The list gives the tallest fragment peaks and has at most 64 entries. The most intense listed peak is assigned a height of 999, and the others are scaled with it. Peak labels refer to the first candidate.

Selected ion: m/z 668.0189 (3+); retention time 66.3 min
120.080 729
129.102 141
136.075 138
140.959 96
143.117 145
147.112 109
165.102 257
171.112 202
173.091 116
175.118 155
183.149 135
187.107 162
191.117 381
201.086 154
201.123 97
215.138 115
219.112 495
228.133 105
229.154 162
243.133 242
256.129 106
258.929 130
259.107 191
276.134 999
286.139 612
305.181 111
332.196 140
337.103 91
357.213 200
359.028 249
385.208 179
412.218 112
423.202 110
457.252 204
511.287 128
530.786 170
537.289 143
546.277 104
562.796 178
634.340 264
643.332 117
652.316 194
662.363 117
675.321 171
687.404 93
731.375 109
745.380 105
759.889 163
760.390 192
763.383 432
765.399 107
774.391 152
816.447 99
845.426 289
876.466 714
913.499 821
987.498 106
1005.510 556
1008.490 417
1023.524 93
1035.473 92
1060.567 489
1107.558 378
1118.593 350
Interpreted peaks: {"y1 +R": 175.118, "y4 +FSH": 546.277, "y5 +E": 675.321, "y6 +V": 774.391, "y7 +A": 845.426, "y8 +Y": 1008.490, "y9 +V": 1107.558, "y13++": 731.375, "y14++ +G": 759.889, "b2 +VA": 171.112, "b3 +D": 286.139, "b4 +V": 385.208, "a2": 143.117, "a4": 357.213, "int GPT": 256.129, "imm F": 120.080, "imm Y": 136.075, "y14++ iso1": 760.390}
Candidates, best first:
* VADVVGPTGVVYAVEFSHR [0.99]
Molecular formula: C91H140N24O27
Calculated monoisotopic mass: 2001.0320 Da
Precursor mass error: +1.4 ppm
Measured neutral mass: 2001.035 Da
Specificity: one end was not made by the enzyme

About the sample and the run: The peptides result from digestion with trypsin. Spectra from Orbitrap Fusion Lumos, fragmentation method HCD.